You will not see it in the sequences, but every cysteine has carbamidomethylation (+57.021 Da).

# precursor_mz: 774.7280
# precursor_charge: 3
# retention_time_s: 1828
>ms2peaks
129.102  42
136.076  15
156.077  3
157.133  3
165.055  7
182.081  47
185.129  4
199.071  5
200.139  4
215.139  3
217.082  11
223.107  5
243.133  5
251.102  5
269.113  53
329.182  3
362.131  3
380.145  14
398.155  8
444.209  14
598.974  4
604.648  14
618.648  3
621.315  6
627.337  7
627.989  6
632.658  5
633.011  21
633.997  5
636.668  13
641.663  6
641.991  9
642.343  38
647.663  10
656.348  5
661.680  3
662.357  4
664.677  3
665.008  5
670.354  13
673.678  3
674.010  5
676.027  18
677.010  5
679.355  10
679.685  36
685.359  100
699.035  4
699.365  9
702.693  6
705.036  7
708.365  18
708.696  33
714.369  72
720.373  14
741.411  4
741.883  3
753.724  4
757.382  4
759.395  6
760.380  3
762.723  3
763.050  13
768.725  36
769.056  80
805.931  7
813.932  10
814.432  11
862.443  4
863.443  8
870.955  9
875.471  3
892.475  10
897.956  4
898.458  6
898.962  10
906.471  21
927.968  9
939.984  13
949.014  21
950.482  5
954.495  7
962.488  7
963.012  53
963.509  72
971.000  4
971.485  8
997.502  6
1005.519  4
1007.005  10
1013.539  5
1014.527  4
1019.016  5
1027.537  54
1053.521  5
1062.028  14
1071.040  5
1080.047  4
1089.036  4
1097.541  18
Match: KAEDEVQRERVSAKNALESY - 99%
Modified residues: none
Monoisotopic mass: 2321.1612 Da
Intensity explained: 52%
Protein match: Heat shock 70 kDa protein 1A (HSPA1A, P0DMV8)
Order not shown by the fragments: V6-R10, V11-S12, A13-K14
Assigned peaks: imm Y (136.08) | int AL-CO (157.13) | y1 (182.08) | int AL (185.13) | int ES-H2O (199.07) | b2 (200.14) | int LE-CO (215.14) | int ES (217.08) | int LE (243.13) | y2-H2O (251.10) | y2 (269.11) | b3 (329.18) | y3-H2O (380.15) | y3 (398.16) | b4 (444.21) | b10++ (621.32) | b12++ (714.37) | p-H2O+++ (768.73) | p-NH3+++ (769.06) | b14++ (813.93) | b14++ 13C (814.43) | b15-NH3++ (862.44) | b15++ (870.96) | y15++ (875.47) | b16-NH3++ (897.96) | b16-NH3++ 13C (898.46) | b16-NH3++ 13C2 (898.96) | b16++ (906.47) | y16++ (939.98) | b17-NH3++ (954.50) | b17++ (963.01) | b17++ 13C (963.51) | y17++ (997.50) | b18-NH3++ (1019.02) | b18++ (1027.54) | y18++ (1062.03) | y19-NH3++ (1089.04) | y19++ (1097.54)

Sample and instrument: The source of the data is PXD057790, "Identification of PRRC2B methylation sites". The sample was obtained from Homo sapiens. Experimental condition: strain: HEK 293T; extract: chymotrypsin digest. Enzyme: chymotrypsin. Fragmentation: HCD; instrument: Q Exactive.